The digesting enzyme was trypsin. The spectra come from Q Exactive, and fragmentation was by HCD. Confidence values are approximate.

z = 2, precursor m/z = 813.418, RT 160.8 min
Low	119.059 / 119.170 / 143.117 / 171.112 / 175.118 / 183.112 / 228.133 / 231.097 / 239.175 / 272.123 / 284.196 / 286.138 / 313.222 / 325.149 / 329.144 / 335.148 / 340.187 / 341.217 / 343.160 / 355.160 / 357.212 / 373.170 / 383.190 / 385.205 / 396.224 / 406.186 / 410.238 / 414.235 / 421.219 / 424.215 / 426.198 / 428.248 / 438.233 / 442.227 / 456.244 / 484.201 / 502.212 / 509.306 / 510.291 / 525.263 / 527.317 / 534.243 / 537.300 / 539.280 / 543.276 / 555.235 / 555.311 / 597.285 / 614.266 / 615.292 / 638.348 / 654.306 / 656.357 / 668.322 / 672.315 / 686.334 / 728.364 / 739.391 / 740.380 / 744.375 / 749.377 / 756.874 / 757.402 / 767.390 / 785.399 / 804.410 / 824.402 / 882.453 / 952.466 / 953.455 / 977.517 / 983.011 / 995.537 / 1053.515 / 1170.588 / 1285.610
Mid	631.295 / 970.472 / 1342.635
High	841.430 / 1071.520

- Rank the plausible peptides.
  LGIGDVTEPLPQAC[Carbamidomethyl]R (confidence 0.99)

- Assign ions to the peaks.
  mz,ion
175.118,y1
335.148,y2
406.186,y3
534.243,y4
631.295,y5
744.375,y6
841.430,y7
421.219,y7++
970.472,y8
1071.520,y9
1170.588,y10
1285.610,y11
1342.635,y12
728.364,y13++
756.874,y14++
171.112,b2
284.196,b3
341.217,b4
456.244,b5
555.311,b6
656.357,b7
785.399,b8
882.453,b9
995.537,b10
614.266,y5-NH3
824.402,y7-NH3
952.466,y8-H2O
953.455,y8-NH3
1053.515,y9-H2O
438.233,b5-H2O
537.300,b6-H2O
638.348,b7-H2O
767.390,b8-H2O
977.517,b10-H2O
143.117,a2
313.222,a4
428.248,a5
527.317,a6
757.402,a8
804.410,parent-H2O++
228.133,internal GIG
231.097,internal TE
272.123,internal GDV
286.138,internal IGD
340.187,internal EPL
343.160,internal GIGD
373.170,internal GDVT
385.205,internal IGDV
410.238,internal LPQA

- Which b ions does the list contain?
  b2, b3, b4, b5, b6, b7, b8, b9 and b10.

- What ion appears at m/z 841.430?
  The signal at m/z 841.430 is annotated y7: the last 7 residues (PLPQACR), charge 1+.